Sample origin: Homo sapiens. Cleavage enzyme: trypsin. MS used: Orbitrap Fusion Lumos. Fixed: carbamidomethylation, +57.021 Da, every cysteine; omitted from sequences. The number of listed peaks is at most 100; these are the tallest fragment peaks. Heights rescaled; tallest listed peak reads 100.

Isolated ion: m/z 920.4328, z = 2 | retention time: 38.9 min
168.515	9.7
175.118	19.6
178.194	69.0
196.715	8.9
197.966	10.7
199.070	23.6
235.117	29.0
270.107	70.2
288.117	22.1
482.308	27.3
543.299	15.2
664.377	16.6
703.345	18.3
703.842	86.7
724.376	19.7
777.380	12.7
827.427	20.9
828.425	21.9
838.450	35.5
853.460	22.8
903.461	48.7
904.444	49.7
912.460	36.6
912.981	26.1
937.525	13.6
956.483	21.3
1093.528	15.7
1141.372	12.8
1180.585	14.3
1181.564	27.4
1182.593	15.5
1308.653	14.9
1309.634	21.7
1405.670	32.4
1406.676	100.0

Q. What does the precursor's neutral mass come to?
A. The neutral mass is 1838.851 Da, from (m/z − 1.00728) × 2.

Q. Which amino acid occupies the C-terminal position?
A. The residue is arginine (R).

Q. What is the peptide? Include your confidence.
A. DTAFPGASHESSGNPPLR
Estimated confidence: almost certain, 99%
Competing matches: none

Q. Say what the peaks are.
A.
270.11: b3-18
1405.67: y14
482.31: y4
199.07: b2-18
288.12: b3
828.43: y8 M+1
956.48: y9
827.43: y8
175.12: y1
703.35: y14^2
1093.53: y10
1308.65: y13
1180.59: y11

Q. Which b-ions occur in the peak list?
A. b3.

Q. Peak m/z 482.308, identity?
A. The ion y4 gives the peak at m/z 482.308; it corresponds to the last 4 residues (PPLR), charge 1+.